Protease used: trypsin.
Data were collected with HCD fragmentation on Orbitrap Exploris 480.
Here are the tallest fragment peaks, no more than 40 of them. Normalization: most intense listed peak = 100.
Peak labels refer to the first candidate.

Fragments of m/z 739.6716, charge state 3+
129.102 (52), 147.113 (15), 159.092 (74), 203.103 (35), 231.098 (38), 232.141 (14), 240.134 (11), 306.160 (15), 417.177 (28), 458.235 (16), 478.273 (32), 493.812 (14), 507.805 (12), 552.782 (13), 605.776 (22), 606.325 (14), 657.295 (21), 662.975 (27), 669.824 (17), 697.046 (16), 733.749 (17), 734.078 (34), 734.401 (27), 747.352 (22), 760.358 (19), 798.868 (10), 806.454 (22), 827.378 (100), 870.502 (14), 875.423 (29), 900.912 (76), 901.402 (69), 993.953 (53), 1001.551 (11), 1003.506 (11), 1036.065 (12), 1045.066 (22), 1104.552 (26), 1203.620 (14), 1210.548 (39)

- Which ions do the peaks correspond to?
  y2 +GR = 232.141, y4 +PE = 458.235, y7 +NST = 760.358, y11 = 1210.548, y11 2+ = 605.776, y12 2+ +K = 669.824, y14 2+ +EE = 798.868, y15 2+ +G = 827.378, y16 2+ +F = 900.912, y17 2+ +W = 993.953, b2 +TE = 231.098, b3 +W = 417.177, a2 = 203.103, imm W = 159.092

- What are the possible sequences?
  TEWFGEEKPTHDNSTPEGR
Confidence: very strong, 99%
Also possible: n/a

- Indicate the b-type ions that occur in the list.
  b2 and b3.

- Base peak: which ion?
  Peak m/z 827.378 -> y15 2+: the last 15 residues (GEEKPTHDNSTPEGR), charge 2+.

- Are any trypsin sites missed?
  None.

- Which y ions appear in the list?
  y2, y4, y7, y11, y12, y14, y15, y16 and y17.